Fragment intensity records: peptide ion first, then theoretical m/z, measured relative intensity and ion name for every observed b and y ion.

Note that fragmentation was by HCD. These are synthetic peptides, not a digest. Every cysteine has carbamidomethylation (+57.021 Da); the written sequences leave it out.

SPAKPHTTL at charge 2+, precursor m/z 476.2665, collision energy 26
132.10 (I=4) (y(1))
185.09 (I=41) (b(2))
233.15 (I=38) (y(2))
256.13 (I=20) (b(3))
309.67 (I=6) (b(6)(2+))
334.20 (I=10) (y(3))
360.20 (I=39) (b(7)(2+))
384.22 (I=29) (b(4))
410.72 (I=60) (b(8)(2+))
432.75 (I=100) (y(8)(2+))
471.26 (I=3) (y(4))
568.31 (I=48) (y(5))
618.34 (I=37) (b(6))
696.40 (I=21) (y(6))
719.38 (I=30) (b(7))
767.44 (I=64) (y(7))
864.49 (I=6) (y(8))

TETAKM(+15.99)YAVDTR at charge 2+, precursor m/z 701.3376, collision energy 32
175.12 (I=6) (y(1))
231.10 (I=22) (b(2))
276.17 (I=100) (y(2))
332.15 (I=13) (b(3))
391.19 (I=5) (y(3))
403.18 (I=5) (b(4))
490.26 (I=5) (y(4))
500.25 (I=6) (y(8)(2+))
531.28 (I=4) (b(5))
535.77 (I=6) (y(9)(2+))
561.30 (I=10) (y(5))
586.29 (I=13) (y(10)(2+))
650.81 (I=3) (y(11)(2+))
678.31 (I=4) (b(6))
724.36 (I=23) (y(6))
841.38 (I=2) (b(7))
871.40 (I=20) (y(7))
912.41 (I=2) (b(8))
999.49 (I=9) (y(8))
1011.48 (I=2) (b(9))
1070.53 (I=5) (y(9))
1126.51 (I=8) (b(10))
1171.58 (I=4) (y(10))

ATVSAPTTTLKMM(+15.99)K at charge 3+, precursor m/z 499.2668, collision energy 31
147.11 (I=10) (y(1))
173.09 (I=20) (b(2))
425.19 (I=6) (y(3))
434.74 (I=1) (y(7)(2+))
485.26 (I=4) (y(8)(2+))
533.79 (I=100) (y(9)(2+))
553.28 (I=5) (y(4))
569.30 (I=22) (y(10)(2+))
612.82 (I=37) (y(11)(2+))
662.35 (I=15) (y(12)(2+))
666.37 (I=4) (y(5))
712.88 (I=1) (y(13)(2+))
767.42 (I=8) (y(6))
868.46 (I=11) (y(7))
969.51 (I=6) (y(8))
1066.56 (I=15) (y(9))
1224.63 (I=2) (y(11))

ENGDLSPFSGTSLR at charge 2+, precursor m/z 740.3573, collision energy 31
175.12 (I=3) (y(1))
244.09 (I=2) (b(2))
288.20 (I=1) (y(2))
301.11 (I=1) (b(3))
375.24 (I=3) (y(3))
416.14 (I=4) (b(4))
432.73 (I=6) (y(8)(2+))
476.25 (I=1) (y(9)(2+))
529.23 (I=1) (b(5))
533.30 (I=7) (y(5))
616.26 (I=2) (b(6))
620.34 (I=9) (y(6))
767.40 (I=6) (y(7))
864.46 (I=100) (y(8))
951.49 (I=50) (y(9))
1064.57 (I=14) (y(10))
1179.60 (I=4) (y(11))
1236.62 (I=8) (y(12))

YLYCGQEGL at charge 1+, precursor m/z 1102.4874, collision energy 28
189.12 (I=7) (y(2))
277.15 (I=82) (b(2))
318.17 (I=20) (y(3))
440.22 (I=65) (b(3))
446.22 (I=19) (y(4))
503.25 (I=23) (y(5))
600.25 (I=38) (b(4))
657.27 (I=14) (b(5))
663.28 (I=100) (y(6))
785.33 (I=57) (b(6))
826.34 (I=74) (y(7))
914.37 (I=70) (b(7))
971.39 (I=18) (b(8))